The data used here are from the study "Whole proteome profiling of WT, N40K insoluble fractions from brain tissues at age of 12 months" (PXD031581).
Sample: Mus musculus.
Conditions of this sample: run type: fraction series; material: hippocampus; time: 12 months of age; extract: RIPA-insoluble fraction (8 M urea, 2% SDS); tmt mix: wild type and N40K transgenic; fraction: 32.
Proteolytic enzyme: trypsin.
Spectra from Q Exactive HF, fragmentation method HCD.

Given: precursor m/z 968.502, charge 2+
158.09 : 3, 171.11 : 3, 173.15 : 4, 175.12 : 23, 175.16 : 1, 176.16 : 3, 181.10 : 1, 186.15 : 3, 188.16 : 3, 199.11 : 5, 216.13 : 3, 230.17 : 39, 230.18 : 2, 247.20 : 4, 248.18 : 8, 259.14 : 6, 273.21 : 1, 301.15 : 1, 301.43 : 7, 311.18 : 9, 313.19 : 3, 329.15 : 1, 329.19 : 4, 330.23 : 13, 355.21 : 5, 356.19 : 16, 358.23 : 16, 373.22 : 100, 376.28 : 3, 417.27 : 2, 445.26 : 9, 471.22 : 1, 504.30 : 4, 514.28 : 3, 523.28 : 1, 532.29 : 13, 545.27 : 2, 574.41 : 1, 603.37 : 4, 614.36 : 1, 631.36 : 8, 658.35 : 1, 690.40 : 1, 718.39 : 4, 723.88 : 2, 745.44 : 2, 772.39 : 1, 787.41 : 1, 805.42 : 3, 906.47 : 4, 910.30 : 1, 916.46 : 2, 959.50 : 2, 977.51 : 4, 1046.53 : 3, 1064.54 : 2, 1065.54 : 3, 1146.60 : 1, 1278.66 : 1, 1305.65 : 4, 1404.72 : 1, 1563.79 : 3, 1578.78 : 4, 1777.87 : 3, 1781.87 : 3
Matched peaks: 158.09: y1-NH3, 171.11: internal LG, 175.12: y1, 181.10: internal PT-H2O, 199.11: internal PT, 230.17: tag ion, 259.14: y2-NH3, 330.23: a1, 355.21: y3-H2O, 356.19: y3-NH3, 358.23: b1, 373.22: y3, 417.27: a2, 445.26: b2, 471.22: y4-NH3, 504.30: a3, 514.28: b3-H2O, 532.29: b3, 545.27: y5, 603.37: a4, 631.36: b4, 658.35: y6, 690.40: a5, 718.39: b5, 787.41: b6-H2O, 805.42: b6, 906.47: b7, 977.51: b8, 1046.53: b9-H2O, 1064.54: b9
Suggested sequence: (+229.16)-QSSVSSTASVN(+0.98)LGDPTR, probability 60%
Precursor neutral mass: 1934.989 Da